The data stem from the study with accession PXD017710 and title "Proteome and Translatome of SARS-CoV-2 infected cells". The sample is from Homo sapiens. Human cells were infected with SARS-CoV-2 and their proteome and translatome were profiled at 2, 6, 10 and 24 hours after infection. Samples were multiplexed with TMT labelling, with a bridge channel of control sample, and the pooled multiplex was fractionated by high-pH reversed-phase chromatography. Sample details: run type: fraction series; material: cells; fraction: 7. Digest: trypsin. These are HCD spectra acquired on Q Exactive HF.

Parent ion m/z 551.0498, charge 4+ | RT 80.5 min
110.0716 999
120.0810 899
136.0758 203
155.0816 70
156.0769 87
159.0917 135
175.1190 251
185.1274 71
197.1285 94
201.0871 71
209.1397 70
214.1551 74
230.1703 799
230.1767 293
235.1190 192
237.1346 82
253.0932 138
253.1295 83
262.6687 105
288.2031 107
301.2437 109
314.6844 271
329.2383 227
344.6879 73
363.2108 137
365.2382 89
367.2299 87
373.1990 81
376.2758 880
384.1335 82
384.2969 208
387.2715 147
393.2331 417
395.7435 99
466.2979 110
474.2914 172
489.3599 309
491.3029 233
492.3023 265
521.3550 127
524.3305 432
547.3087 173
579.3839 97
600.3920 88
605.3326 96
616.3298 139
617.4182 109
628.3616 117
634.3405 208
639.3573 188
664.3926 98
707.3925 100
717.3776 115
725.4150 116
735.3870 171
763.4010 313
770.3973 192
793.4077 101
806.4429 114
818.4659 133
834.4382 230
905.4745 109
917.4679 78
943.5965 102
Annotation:
376.2758  y1 +K[+229.1629]
491.3029  y2 +D
628.3616  y3 +H
314.6844  y3^2
725.4150  y4 +P
363.2108  y4^2
329.2383  b1 +[+229.1629]-V
492.3023  b2 +Y
793.4077  b4 +WD
639.3573  y10-17^2
474.2914  b2-18
301.2437  a1
110.0716  Imm-H
136.0758  Imm-Y
159.0917  Imm-W
230.1703  whole tag
Candidate: [+229.1629]-VYWDNGAQIISPHDK[+229.1629]
Confidence: 99%
PTMs: a TMT 6/10/11-plex tag on the N-terminus and a TMT 6/10/11-plex tag on K15 | Formula: C95[13C]8H155N23[15N]2O28 | Mass error: +0.8 ppm | Share of listed intensity explained: 39% | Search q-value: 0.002 | Protein's organism: Homo sapiens | Neutral mass: 2200.170 Da | Residues whose order the peaks leave open: W3-D4, N5-S11